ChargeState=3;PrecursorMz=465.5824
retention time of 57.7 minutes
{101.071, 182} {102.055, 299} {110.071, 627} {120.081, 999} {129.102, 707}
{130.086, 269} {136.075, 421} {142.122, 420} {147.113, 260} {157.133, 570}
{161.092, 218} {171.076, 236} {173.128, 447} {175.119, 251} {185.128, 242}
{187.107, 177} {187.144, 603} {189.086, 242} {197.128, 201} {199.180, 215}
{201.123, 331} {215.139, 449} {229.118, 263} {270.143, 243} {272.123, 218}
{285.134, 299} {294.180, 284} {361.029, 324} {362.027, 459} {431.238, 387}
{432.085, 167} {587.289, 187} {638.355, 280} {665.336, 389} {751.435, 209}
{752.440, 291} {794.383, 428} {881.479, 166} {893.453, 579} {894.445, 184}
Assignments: {"147.113": "y1", "294.180": "y2", "431.238": "y3", "665.336": "y5", "794.383": "y6", "893.453": "y7", "215.139": "b2", "129.102": "y1-H2O", "130.086": "y1-NH3", "197.128": "b2-H2O", "187.144": "a2", "102.055": "E immonium", "110.071": "H immonium", "120.081": "F immonium"}
Assignment: LTSTVVESFHFK
Confidence: 99%
Close rivals: none
Theoretical neutral mass: 1393.7242 Da; Precursor mass error: +0.9 ppm; Share of listed intensity explained: 47%; Bonds covered: 7 of 11; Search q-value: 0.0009; Precursor neutral mass: 1393.725 Da; Order not fixed by the main ion series: L1-T2, S3-V5, S8-F9

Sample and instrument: Material from Sus scrofa domesticus was analysed. Sample details: strain: primary endometrial cells; material: extracellular vesicles from cell culture medium; medium: DMEM without fetal bovine serum. Digested with trypsin. MS/MS acquired on Q Exactive.